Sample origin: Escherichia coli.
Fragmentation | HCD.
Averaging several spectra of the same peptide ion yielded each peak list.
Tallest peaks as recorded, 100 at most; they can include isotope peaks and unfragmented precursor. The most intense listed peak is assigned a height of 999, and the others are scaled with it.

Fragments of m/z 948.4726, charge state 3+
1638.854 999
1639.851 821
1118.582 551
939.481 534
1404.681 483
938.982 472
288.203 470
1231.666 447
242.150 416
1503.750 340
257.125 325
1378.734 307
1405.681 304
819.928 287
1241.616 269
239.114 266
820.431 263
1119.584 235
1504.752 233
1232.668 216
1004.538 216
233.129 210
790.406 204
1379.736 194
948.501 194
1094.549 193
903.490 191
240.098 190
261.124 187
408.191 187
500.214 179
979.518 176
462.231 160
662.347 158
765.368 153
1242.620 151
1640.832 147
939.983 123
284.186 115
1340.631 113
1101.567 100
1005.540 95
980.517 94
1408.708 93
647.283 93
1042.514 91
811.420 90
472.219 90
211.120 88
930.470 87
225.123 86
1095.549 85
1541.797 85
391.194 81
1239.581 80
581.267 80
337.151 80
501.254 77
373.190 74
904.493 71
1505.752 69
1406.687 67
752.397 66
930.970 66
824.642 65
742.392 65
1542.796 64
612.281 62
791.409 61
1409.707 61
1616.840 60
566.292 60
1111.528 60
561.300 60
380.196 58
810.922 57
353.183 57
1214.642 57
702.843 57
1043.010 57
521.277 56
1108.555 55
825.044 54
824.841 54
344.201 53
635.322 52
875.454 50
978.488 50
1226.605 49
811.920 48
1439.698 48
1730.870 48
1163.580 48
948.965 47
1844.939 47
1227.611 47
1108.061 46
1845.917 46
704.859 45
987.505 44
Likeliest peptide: LQMQQLQQNNIVYFDLDK[+58.0055]YDIR [confident]
Modified residues: carboxymethylation on K18
Chemical formula: C126H195N33O40S
Calculated monoisotopic mass: 2842.3960 Da
Backbone bonds with an ion: 11 of 21
Protein: Peptidoglycan-associated lipoprotein (pal, P0A912)
Position in protein: 60-81
Organism: Escherichia coli
Order taken from the database: L1-Q2, I11-D17, Y19-D20, I21-R22
Fragment annotation: y2 (288.20), y4 (566.29), y5 (752.40), y14 (1845.92), y15(2+) (987.51), y17(2+) (1108.06), b2 (242.15), b3 (373.19), b4 (501.25), b6 (742.39), b10 (1226.61), y15-18(2+) (978.49), y16-18(2+) (1042.51), y18-17(2+) (1163.58), b2-17 (225.12), b5-17 (612.28), b9-18 (1094.55), b14-18 (1730.87), y16-18(2+) iso1 (1043.01), b9-18 iso1 (1095.55), y17(2+) iso1 (1108.56), b10 iso1 (1227.61)